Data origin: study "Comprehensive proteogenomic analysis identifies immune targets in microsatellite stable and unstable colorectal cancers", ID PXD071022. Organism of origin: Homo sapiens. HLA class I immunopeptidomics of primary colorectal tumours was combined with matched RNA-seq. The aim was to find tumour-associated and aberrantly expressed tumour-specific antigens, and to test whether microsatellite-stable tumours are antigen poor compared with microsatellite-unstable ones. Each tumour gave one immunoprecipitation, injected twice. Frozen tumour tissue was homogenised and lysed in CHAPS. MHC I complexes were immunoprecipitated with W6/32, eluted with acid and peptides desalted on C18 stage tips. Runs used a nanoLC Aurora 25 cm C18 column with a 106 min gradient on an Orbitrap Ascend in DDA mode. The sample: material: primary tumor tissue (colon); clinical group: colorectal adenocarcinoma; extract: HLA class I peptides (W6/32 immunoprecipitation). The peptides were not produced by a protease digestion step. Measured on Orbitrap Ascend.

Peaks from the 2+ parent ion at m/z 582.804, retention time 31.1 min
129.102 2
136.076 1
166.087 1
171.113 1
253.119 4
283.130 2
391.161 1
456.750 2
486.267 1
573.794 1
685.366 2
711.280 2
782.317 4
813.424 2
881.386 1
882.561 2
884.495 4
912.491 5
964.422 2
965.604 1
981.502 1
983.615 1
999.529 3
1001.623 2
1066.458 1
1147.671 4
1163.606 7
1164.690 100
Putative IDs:
1) KAKQNDQVSF | probable, 90%
Mods: none | Molecular formula: C50H81N15O17 | Backbone bonds with an ion: 4 of 9 | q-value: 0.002 | Protein's organism: Homo sapiens
Peak labels:
129.102 2 ?
136.076 1 ?
166.087 1 y1
171.113 1 ?
253.119 4 y2
283.130 2 ?
391.161 1 ?
456.750 2 b8(2+)
486.267 1 ?
573.794 1 precursor-H2O(2+)
685.366 2 b6
711.280 2 ?
782.317 4 ?
813.424 2 b7
881.386 1 ?
882.561 2 ?
884.495 4 a8
912.491 5 b8
964.422 2 ?
965.604 1 ?
981.502 1 ?
983.615 1 ?
999.529 3 b9
1001.623 2 ?
1066.458 1 ?
1147.671 4 ?
1163.606 7 ?
1164.690 100 ?